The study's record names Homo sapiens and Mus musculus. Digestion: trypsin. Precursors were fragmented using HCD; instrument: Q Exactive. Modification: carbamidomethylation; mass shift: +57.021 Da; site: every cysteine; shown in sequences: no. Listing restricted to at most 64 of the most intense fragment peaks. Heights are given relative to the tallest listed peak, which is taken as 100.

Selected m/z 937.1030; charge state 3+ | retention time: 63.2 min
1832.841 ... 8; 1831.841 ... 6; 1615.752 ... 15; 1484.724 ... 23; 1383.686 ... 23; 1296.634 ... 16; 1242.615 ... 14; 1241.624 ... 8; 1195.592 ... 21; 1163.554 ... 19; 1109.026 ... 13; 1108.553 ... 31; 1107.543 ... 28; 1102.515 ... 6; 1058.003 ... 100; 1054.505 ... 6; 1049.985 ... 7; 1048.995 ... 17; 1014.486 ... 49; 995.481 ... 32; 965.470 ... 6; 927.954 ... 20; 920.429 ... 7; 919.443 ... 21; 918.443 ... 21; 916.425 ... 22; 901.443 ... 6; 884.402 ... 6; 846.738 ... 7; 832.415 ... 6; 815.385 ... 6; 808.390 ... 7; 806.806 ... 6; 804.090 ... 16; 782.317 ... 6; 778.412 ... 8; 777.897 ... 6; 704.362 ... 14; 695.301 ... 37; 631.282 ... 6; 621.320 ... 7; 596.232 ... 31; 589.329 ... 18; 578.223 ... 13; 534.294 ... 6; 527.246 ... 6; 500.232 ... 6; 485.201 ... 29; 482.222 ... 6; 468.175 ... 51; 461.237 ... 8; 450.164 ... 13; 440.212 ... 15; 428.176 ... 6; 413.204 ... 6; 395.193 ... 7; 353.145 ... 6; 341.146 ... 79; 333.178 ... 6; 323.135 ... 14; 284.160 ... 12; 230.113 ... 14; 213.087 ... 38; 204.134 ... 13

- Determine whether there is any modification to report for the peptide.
  Yes, report cyclisation to pyroglutamate on the N-terminus.

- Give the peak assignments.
  y2: 204.13
y3: 333.18
y4: 461.24
y5: 589.33
y6: 704.36
y7: 832.42
y8: 995.48
y9: 1108.55
y10: 1195.59
y11: 1296.63
y12: 1383.69
y13: 1484.72
y14: 1615.75
y14++: 808.39
y16: 1831.84
y16++: 916.43
y18++: 1014.49
y19++: 1058.00
y20++: 1107.54
b4: 353.15
b5: 468.18
b6: 596.23
b7: 695.30
b8: 782.32
y7-NH3: 815.39
y19-H2O++: 1049.00
b5-H2O: 450.16
b6-H2O: 578.22
internal-PD: 213.09
internal-VSP: 284.16
internal-PDQ: 341.15
internal-PVSE: 413.20
internal-SPDQ: 428.18
internal-PDQV: 440.21
internal-PDQVS: 527.25
y16 M+1: 1832.84

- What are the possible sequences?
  {"[Gln->pyro-Glu]-QGSPDQVSPVSEMTSTSLYQDKQEGK": "secure, 99%"}

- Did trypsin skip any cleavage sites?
  n = 1; after K22.

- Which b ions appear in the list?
  b4, b5, b6, b7 and b8.